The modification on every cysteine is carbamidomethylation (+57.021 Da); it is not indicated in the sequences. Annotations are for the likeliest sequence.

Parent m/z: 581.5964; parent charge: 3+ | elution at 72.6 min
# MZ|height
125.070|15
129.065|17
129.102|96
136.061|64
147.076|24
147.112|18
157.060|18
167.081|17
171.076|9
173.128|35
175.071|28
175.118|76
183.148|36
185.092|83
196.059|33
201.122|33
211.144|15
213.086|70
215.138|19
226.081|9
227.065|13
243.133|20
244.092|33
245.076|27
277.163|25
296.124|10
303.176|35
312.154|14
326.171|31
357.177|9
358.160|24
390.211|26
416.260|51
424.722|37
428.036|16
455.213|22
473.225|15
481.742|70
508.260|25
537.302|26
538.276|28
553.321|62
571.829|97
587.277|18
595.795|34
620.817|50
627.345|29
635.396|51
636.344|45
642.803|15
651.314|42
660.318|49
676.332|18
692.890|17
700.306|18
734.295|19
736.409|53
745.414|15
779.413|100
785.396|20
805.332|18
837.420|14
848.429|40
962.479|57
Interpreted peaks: 175.118 y1, 303.176 y2, 416.260 y3, 553.321 y4, 277.163 y4 2+, 779.413 y6, 390.211 y6 2+, 587.277 y9 2+, 213.086 b2, 326.171 b3, 455.213 b4, 848.429 y7-H3PO4, 424.722 y7-H3PO4 2+, 962.479 y8-H3PO4, 481.742 y8-H3PO4 2+, 595.795 y10-H3PO4 2+, 660.318 y11-H3PO4 2+, 700.306 y11-H2O 2+, 185.092 a2, 183.148 int. PI-CO, 211.144 int. PI, 215.138 int. IE-CO, 227.065 int. ED-H2O, 243.133 int. IE, 245.076 int. ED, 358.160 int. IED
Likeliest peptide: DPIEDINS[+79.9663]PEHIQR 99%
Monoisotopic mass: 1741.7672 Da
Precursor error: +0.1 ppm
Share of listed intensity explained: 49%
Neutral mass: 1741.767 Da

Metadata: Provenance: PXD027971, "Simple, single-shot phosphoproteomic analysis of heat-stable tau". Species in the dataset: Macaca mulatta and Rattus norvegicus. The sample: material: dorsolateral prefrontal cortex; time: 25.3 years of age; age group: aged; extract: heat-stable fraction, TiO2 phosphopeptide enrichment. enzyme=trypsin. Source instrument: Q Exactive.